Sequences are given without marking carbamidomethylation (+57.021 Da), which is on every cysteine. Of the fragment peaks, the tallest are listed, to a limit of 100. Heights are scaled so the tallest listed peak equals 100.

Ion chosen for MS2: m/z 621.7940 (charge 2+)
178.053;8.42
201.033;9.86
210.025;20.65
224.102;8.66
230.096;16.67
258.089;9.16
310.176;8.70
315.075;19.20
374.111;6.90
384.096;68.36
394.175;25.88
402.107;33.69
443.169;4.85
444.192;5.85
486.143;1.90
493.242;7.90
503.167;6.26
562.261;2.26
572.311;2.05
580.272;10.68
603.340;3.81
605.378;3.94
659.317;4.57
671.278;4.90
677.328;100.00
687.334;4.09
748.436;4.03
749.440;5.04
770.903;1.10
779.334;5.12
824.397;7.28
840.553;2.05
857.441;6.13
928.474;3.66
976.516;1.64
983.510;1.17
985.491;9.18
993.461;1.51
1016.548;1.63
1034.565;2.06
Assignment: (+26)-ACGAGLDYVYK (leaning)
Explained peaks: y2 at 310.176, y4 at 572.311, y5 at 687.334, y7 at 857.441, y8 at 928.474, y9 at 985.491, b2 at 258.089, b5 at 443.169, b7 at 671.278, a2 at 230.096

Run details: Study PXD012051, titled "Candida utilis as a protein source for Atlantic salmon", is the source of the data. The sample comes from Salmo salar. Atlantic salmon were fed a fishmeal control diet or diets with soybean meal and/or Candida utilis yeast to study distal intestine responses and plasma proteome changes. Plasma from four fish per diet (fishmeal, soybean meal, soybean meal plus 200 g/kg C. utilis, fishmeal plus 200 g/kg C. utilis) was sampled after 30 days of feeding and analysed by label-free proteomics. Conditions of this sample: material: blood plasma. The protein sample was treated with trypsin for digestion. MS/MS acquired on Q Exactive.